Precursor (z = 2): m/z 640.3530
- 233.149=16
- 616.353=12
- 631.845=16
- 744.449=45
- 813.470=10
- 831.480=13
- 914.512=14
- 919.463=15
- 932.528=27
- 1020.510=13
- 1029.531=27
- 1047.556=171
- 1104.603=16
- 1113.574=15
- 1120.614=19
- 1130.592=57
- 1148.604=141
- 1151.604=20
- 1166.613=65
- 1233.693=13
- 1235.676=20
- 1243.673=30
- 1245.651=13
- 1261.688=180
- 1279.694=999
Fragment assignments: 233.149 y2, 1151.604 y10, 616.353 b5, 744.449 b6, 831.480 b7, 932.528 b8, 1047.556 b9, 1148.604 b10, 813.470 b7-H2O, 914.512 b8-H2O, 1130.592 b10-H2O, 1120.614 a10, 1279.694 precursor
Sequence: KPRSFKSTDTL
ID confidence: 0.99
PTMs: none
Formula: C56H94N16O18
Monoisotopic mass: 1278.6932 Da
Mass error: -1.4 ppm
Share of listed intensity explained: 78%
Bond coverage: 7 of 10
Residues whose order the peaks leave open: P2-F5

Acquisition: Organism of origin: Homo sapiens. Experimental condition: strain: C1R.B*07:02; material: B-lymphoblastoid cells; genotype: transfected with HLA-B*07:02; treatment: uninfected; extract: HLA class I peptides immunopurified with W6/32 antibody; fraction: pool 1. Keep in mind that nobody digested this sample with a protease before measuring it. Acquisition was done on Q Exactive.